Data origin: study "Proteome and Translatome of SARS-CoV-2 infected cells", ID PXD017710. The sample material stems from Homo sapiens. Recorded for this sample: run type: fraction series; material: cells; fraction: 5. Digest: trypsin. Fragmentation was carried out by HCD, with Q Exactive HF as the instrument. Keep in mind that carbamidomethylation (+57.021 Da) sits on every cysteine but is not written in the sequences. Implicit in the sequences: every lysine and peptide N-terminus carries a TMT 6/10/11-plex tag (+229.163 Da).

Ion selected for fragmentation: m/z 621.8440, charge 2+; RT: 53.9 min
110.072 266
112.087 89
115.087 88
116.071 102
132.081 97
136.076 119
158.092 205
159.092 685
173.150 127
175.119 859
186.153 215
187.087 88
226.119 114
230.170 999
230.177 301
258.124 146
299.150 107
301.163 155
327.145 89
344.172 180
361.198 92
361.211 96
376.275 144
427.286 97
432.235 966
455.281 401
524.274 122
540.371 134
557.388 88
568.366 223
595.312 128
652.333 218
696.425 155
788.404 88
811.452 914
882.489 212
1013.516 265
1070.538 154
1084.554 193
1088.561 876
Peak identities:
* 175.119 = y1+ +R
* 361.198 = y2+ +W
* 432.235 = y3+ +A
* 788.404 = y6+ +LQD
* 455.281 = b2+ +PQ
* 568.366 = b3+ +L
* 696.425 = b4+ +Q
* 811.452 = b5+ +D
* 882.489 = b6+ +A
* 158.092 = y1-NH3+
* 344.172 = y2-NH3+
* 427.286 = a2+
* 540.371 = a3+
* 258.124 = int AW
* 112.087 = imm(R-NH3)
* 159.092 = imm(W)
* 230.170 = whole tag
Sequences that fit: {"PQLQDAWR": 0.99}
Precursor error: +1.2 ppm | Bonds covered: 6 of 7 | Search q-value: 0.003 | Source protein: Epiplakin (EPPK1, P58107) | Order taken from the database: P1-Q2